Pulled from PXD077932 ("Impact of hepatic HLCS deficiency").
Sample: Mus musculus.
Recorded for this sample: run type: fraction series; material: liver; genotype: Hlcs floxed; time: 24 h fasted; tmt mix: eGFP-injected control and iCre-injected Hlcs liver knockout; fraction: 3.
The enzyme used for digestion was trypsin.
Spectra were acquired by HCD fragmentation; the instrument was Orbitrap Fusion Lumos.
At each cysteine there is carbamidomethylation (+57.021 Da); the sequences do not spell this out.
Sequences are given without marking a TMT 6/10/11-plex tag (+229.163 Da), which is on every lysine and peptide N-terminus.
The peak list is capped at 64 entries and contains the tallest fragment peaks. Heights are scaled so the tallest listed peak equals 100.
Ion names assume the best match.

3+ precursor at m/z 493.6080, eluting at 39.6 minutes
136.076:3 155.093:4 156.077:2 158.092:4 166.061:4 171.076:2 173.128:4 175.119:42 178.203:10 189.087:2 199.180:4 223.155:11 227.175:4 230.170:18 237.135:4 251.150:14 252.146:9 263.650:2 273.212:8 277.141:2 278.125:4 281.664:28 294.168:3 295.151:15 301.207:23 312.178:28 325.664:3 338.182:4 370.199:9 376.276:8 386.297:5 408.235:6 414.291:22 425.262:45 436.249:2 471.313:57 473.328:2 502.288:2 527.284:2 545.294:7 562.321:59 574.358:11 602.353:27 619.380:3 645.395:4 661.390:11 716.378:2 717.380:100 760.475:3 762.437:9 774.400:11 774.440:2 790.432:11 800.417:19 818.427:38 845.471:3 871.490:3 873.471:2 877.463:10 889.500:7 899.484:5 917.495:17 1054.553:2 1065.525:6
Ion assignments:
175.119 → y1
312.178 → y2
425.262 → y3
562.321 → y4
281.664 → y4^2
661.390 → y5
762.437 → y6
877.463 → y7
1065.525 → y9
301.207 → b1
414.291 → b2
471.313 → b3
602.353 → b4
717.380 → b5
818.427 → b6
917.495 → b7
1054.553 → b8
158.092 → y1-17
294.168 → y2-18
295.151 → y2-17
408.235 → y3-17
545.294 → y4-17
800.417 → b6-18
899.484 → b7-18
273.212 → a1
386.297 → a2
574.358 → a4
790.432 → a6
889.500 → a7
223.155 → int HI-28
237.135 → int VH
251.150 → int HI
338.182 → int TVH
230.170 → tag ion
Candidates:
1. ALGMDTVHIHR [99%]
PTMs: only the fixed ones
Formula: C61[13C]4H108N19[15N]O17S
Calculated monoisotopic mass: 1477.8027 Da
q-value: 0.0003
From protein: 5-oxoprolinase (Oplah, Q8K010)
Measured neutral mass: 1477.802 Da
Order not shown by the fragments: none